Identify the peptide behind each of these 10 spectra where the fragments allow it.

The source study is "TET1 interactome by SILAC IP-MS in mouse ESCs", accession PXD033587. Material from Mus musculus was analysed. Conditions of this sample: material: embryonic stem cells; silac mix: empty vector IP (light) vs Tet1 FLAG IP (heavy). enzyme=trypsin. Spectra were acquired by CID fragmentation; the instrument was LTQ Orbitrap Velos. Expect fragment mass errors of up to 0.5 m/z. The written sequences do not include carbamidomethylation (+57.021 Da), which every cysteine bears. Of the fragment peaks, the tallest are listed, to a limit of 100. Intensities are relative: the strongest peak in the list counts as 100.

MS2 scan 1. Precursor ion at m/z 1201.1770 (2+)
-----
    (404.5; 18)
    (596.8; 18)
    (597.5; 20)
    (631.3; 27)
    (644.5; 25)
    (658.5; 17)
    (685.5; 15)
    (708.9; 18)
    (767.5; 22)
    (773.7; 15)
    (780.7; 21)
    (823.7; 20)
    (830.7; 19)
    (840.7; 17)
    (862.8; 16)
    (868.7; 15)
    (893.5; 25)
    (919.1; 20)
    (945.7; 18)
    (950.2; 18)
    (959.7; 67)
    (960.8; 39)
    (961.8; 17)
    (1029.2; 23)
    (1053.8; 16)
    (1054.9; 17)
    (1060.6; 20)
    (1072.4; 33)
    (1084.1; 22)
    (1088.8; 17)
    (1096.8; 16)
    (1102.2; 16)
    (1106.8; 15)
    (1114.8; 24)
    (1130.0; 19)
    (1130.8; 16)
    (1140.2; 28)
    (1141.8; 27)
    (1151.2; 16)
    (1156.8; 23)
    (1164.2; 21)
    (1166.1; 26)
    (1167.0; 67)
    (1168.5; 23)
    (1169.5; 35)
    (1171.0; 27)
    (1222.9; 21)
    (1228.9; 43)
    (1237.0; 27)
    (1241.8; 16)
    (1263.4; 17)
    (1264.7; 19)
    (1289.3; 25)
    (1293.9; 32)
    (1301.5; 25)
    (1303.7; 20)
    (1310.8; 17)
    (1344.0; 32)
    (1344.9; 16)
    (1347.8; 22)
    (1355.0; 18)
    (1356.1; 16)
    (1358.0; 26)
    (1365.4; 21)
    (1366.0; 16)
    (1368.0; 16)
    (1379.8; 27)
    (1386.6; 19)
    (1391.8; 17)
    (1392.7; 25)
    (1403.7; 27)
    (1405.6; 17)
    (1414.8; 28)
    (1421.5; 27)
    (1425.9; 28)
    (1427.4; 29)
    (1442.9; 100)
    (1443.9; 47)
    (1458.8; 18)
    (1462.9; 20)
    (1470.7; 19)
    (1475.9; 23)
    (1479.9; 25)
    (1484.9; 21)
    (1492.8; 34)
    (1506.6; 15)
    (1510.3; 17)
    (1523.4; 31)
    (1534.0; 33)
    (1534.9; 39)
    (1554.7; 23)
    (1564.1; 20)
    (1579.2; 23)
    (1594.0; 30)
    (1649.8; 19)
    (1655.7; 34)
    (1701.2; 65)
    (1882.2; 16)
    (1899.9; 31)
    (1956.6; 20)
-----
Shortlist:
#1 [-17.0265]-QDQIQQVVNHGLVPFLVGVLSK | probable, 90%
Mods: cyclisation to pyroglutamate on the N-terminus | Chemical formula: C110H177N29O31 | From protein: Importin subunit alpha-1 (Kpna2, P52293) | Protein's organism: Mus musculus
Ion assignments:
b7: 823.7
y8: 862.8
y9: 959.7
y9 13C: 960.8
b10-NH3: 1156.8
y12: 1228.9
b12: 1344.0
b12 13C: 1344.9
y13: 1366.0
b13-NH3: 1425.9
b13: 1442.9
b13 13C: 1443.9
y14-NH3: 1462.9
y14: 1479.9
y15: 1579.2

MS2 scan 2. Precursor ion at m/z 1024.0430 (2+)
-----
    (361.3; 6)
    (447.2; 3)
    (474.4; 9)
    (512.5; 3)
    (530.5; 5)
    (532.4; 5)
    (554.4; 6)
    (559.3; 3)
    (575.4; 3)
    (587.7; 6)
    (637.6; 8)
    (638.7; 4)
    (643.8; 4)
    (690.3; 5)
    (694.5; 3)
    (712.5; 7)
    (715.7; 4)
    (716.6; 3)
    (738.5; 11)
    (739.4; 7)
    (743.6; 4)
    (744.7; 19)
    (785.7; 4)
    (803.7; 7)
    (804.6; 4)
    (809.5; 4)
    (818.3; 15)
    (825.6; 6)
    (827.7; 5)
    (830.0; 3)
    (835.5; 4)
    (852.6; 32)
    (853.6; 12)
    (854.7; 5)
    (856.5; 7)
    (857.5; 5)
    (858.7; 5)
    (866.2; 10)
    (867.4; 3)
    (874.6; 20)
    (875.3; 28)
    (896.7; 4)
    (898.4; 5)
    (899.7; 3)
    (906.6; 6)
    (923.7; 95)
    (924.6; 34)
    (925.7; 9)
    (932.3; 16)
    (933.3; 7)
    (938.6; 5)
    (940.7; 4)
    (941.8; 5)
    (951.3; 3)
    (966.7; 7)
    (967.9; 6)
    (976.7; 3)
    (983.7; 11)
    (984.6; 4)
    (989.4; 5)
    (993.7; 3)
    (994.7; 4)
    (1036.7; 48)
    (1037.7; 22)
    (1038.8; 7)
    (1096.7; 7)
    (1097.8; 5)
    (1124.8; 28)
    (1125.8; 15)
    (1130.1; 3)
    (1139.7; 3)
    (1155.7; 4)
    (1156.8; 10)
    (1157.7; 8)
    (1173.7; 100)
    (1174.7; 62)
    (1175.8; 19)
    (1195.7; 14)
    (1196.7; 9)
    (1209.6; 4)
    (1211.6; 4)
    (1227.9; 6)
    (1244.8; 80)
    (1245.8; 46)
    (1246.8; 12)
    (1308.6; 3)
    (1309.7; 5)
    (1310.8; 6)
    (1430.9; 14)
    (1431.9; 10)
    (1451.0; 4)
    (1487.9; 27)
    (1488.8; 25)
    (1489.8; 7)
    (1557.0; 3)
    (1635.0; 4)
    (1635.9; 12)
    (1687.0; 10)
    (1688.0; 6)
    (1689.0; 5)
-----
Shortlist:
#1 LADLFGWAHLANTYISVR | secure, 99%
Mods: none | Chemical formula: C96H143N25O25 | From protein: Gamma-adducin (Add3, Q9QYB5) | Protein's organism: Mus musculus
Ion assignments:
y3: 361.3
y4: 474.4
a5: 532.4
y5: 637.6
y6: 738.5
y6 13C: 739.4
y13^2: 744.7
b7: 803.7
b7 13C: 804.6
y14^2: 818.3
y7-NH3: 835.5
y7: 852.6
y7 13C: 853.6
b8-H2O: 856.5
b8: 874.6
y8-NH3: 906.6
y8: 923.7
y8 13C: 924.6
y16^2: 932.3
y9: 1036.7
y9 13C: 1037.7
a10: 1096.7
b10: 1124.8
b10 13C: 1125.8
y10-H2O: 1155.7
y10-NH3: 1156.8
y10-NH3 13C: 1157.7
y10: 1173.7
y10 13C: 1174.7
b11: 1195.7
b11 13C: 1196.7
y11: 1244.8
y11 13C: 1245.8
b12: 1309.7
y12: 1430.9
y12 13C: 1431.9
y13: 1487.9
y13 13C: 1488.8
y14: 1635.0
b15: 1687.0
b15 13C: 1688.0

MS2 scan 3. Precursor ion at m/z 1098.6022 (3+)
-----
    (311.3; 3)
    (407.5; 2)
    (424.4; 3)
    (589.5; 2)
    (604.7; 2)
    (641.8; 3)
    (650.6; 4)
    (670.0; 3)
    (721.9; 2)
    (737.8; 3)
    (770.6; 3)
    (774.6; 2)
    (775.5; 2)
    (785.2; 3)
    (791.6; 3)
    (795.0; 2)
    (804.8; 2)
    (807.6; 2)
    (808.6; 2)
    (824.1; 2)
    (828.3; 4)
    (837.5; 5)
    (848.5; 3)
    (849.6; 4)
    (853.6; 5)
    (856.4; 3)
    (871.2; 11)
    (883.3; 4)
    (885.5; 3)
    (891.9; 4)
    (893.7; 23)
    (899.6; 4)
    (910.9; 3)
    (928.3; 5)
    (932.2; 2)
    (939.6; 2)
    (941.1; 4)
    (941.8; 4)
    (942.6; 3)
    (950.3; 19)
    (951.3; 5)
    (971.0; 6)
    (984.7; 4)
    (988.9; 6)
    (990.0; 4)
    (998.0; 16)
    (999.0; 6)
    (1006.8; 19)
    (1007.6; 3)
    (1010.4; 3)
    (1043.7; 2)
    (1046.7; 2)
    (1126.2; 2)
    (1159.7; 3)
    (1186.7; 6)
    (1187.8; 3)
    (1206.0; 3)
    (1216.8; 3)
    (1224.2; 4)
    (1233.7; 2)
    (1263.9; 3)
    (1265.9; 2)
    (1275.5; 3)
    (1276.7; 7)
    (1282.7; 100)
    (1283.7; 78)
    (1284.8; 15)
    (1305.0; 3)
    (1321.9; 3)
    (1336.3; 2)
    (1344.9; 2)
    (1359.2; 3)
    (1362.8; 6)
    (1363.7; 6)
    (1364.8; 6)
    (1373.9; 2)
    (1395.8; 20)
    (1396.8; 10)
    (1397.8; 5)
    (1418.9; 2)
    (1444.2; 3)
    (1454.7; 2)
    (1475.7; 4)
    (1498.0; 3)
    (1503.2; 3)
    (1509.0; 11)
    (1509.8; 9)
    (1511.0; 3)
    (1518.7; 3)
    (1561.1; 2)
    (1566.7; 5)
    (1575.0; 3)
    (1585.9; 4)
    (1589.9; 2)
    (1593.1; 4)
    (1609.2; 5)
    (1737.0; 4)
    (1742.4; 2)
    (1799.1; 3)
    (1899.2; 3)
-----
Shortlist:
#1 LTFSENRPTSAASPVNILLPSQSIFDTFIK | probable, 90%
Mods: none | Chemical formula: C150H237N37O46 | From protein: Probable helicase senataxin (Setx, A2AKX3) | Protein's organism: Mus musculus
Ion assignments:
y3: 407.5
y6: 770.6
b7: 848.5
b17^2: 893.7
b18^2: 950.3
b19-H2O^2 or b19-NH3^2: 998.0
b19^2: 1006.8
b9: 1046.7
b11-H2O: 1186.7
b11-H2O 13C: 1187.8
y11: 1282.7
y11 13C: 1283.7
b25^2: 1336.3
b13: 1362.8
b13 13C: 1363.7
y12: 1395.8
y12 13C: 1396.8
y13: 1509.0
y13 13C: 1509.8
b18: 1899.2

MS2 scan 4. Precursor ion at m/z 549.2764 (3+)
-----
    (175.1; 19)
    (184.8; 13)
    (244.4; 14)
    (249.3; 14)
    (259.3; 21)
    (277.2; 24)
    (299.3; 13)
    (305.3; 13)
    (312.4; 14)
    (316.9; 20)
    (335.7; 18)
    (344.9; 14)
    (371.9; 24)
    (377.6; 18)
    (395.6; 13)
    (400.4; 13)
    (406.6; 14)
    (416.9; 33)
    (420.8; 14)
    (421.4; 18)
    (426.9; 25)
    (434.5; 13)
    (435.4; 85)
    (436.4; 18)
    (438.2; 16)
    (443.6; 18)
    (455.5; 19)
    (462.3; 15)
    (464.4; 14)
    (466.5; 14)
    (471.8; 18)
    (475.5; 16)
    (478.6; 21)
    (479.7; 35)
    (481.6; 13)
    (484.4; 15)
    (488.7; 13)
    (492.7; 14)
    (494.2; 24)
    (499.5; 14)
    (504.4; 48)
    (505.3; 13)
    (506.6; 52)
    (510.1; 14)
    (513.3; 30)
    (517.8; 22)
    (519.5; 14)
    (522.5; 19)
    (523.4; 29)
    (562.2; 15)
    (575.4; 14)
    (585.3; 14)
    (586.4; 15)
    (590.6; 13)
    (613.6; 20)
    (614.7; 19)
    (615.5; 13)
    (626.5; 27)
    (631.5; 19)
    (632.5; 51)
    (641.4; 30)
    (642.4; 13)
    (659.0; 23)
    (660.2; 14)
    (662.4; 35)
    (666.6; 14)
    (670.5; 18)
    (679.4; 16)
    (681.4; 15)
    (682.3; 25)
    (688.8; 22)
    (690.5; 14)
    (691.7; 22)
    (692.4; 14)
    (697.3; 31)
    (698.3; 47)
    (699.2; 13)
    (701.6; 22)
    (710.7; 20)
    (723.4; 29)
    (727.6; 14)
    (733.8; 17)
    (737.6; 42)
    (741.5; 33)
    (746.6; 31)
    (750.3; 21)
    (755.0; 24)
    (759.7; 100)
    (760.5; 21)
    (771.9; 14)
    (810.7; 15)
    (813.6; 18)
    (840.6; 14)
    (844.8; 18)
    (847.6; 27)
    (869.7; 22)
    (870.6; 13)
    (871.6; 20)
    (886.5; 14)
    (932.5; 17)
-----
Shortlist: no confident match

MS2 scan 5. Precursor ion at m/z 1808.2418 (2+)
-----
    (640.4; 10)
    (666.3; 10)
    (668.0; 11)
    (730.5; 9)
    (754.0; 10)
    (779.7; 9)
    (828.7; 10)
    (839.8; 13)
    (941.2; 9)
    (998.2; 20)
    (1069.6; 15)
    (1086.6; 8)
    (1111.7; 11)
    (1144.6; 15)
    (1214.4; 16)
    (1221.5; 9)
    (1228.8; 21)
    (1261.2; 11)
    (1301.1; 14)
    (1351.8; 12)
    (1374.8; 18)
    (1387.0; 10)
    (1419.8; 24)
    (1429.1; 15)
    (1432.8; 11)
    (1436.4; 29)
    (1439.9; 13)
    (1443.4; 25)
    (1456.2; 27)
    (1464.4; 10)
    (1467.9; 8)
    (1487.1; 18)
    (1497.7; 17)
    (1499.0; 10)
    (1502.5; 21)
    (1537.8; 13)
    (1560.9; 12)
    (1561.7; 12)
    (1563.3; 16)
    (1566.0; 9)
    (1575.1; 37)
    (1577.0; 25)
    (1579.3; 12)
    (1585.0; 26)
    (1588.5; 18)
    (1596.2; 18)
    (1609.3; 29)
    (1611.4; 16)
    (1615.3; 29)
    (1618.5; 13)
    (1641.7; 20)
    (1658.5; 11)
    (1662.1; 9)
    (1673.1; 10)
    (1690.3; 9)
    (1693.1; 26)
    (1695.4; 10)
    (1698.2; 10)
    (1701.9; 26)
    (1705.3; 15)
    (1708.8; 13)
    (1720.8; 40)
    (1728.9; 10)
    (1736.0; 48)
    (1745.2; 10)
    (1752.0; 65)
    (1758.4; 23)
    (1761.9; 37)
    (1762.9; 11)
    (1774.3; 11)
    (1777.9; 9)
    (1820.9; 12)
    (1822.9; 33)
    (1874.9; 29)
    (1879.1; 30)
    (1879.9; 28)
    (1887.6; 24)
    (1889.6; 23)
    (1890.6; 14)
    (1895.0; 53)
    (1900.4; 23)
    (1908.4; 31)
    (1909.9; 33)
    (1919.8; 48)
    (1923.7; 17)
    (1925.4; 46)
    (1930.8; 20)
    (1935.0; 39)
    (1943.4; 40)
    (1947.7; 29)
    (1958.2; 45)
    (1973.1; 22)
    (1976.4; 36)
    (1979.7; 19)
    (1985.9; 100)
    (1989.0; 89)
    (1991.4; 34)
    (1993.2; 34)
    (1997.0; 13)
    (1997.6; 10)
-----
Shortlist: no peptide assigned

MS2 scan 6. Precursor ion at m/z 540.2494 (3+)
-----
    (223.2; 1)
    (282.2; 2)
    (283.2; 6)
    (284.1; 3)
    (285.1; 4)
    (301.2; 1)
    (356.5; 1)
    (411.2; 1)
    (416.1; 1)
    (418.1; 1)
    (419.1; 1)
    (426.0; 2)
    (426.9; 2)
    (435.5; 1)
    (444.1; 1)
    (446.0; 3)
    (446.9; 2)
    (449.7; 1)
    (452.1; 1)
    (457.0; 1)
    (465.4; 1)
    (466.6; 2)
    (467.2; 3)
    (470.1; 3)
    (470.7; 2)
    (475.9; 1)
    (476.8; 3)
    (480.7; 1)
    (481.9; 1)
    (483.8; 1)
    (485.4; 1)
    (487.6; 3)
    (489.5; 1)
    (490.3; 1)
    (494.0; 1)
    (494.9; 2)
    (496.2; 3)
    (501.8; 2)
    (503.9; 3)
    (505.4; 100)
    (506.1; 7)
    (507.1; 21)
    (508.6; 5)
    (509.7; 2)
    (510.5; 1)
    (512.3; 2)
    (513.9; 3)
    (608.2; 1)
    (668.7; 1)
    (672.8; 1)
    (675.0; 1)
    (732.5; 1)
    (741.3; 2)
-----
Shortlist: unknown

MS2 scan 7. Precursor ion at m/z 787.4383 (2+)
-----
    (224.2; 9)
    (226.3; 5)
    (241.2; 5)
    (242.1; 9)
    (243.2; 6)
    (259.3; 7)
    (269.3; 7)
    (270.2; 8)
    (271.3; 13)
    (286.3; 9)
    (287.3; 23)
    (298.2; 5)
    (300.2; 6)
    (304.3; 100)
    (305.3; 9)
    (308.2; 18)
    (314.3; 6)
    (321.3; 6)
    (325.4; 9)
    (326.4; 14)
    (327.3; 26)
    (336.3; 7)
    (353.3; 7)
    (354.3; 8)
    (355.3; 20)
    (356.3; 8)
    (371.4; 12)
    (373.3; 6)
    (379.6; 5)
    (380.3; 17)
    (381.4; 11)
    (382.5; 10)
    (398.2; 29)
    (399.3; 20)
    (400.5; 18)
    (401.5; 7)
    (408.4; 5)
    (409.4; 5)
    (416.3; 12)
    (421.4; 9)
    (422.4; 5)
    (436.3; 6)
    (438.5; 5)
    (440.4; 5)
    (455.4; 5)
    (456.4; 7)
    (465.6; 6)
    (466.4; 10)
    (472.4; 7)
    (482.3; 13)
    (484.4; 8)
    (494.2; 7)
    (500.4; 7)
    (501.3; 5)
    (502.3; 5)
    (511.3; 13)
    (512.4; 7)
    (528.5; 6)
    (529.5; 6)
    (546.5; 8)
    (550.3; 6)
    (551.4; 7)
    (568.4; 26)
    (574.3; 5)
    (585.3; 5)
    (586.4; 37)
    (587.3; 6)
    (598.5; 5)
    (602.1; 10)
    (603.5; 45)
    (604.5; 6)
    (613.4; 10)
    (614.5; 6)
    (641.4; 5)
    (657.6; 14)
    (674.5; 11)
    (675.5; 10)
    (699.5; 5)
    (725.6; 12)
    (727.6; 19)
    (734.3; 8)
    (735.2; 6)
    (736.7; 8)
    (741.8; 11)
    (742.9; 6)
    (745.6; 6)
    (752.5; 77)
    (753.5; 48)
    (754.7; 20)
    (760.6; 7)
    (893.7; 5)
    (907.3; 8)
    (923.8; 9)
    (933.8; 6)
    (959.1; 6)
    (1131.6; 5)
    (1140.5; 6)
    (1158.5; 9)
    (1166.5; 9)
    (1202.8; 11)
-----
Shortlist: none found

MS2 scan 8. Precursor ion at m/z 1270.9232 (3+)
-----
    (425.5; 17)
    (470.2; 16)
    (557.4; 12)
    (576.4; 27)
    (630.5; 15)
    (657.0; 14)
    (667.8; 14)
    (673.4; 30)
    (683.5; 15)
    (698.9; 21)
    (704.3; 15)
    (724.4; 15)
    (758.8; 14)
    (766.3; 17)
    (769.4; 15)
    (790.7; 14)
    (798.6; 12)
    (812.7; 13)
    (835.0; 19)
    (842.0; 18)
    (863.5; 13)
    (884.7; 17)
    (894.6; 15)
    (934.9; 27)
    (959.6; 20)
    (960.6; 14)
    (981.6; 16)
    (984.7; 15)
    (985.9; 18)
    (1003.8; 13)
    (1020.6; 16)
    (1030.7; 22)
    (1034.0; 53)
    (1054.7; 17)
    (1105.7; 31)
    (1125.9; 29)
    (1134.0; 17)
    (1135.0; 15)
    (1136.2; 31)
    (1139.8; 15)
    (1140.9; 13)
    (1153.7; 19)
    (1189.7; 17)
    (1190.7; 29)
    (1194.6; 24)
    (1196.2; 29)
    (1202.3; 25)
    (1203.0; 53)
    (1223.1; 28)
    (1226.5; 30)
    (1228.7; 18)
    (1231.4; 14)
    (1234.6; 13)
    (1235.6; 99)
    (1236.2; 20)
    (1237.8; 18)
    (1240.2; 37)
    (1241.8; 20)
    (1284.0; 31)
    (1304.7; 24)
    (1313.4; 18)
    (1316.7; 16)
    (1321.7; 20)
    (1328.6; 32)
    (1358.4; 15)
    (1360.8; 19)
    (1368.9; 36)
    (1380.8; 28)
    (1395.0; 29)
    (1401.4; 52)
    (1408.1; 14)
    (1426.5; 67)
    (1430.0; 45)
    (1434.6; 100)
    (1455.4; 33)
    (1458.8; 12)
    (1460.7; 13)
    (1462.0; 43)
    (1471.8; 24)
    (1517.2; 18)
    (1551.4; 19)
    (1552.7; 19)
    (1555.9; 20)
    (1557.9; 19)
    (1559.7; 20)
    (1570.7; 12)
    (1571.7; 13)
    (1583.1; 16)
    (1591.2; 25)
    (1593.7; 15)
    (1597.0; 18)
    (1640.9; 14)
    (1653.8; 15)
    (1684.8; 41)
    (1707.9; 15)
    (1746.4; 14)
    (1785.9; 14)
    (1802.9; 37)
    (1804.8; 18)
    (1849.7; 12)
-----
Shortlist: no confident match

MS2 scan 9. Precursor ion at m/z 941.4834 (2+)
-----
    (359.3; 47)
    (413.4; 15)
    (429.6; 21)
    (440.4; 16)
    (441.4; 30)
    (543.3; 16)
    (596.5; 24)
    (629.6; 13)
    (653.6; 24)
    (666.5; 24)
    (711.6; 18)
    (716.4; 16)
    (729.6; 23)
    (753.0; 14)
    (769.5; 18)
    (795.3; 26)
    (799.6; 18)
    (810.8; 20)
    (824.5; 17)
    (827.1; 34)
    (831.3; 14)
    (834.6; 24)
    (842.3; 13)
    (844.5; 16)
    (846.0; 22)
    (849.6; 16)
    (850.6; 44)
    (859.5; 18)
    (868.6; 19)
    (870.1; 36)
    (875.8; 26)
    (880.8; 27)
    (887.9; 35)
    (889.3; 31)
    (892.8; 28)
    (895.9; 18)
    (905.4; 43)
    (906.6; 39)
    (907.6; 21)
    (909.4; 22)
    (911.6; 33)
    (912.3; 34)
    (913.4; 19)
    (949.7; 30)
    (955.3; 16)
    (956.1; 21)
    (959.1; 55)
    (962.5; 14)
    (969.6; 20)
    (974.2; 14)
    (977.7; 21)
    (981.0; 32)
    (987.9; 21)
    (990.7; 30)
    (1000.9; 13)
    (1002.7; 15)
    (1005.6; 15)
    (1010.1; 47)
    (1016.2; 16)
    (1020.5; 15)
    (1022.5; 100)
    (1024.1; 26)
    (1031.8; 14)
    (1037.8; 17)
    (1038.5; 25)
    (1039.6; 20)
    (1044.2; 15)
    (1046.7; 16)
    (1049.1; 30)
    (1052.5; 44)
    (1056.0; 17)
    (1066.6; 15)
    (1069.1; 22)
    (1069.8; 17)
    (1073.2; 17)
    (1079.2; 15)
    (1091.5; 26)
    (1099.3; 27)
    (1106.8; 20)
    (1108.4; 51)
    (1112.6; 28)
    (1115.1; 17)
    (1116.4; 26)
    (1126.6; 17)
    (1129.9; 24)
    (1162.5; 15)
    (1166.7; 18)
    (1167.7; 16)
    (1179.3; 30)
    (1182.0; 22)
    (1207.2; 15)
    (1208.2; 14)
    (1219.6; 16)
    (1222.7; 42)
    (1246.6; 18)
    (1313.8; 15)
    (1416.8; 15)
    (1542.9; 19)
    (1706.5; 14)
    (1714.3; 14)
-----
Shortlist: none found

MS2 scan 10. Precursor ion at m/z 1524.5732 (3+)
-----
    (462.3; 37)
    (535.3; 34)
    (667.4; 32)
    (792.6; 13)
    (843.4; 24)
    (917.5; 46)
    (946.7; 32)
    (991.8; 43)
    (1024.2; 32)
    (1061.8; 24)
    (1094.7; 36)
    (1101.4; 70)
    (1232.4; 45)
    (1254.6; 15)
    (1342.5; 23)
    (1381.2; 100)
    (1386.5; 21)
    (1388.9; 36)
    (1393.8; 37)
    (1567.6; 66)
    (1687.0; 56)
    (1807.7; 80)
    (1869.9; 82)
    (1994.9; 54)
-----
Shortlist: no reliable match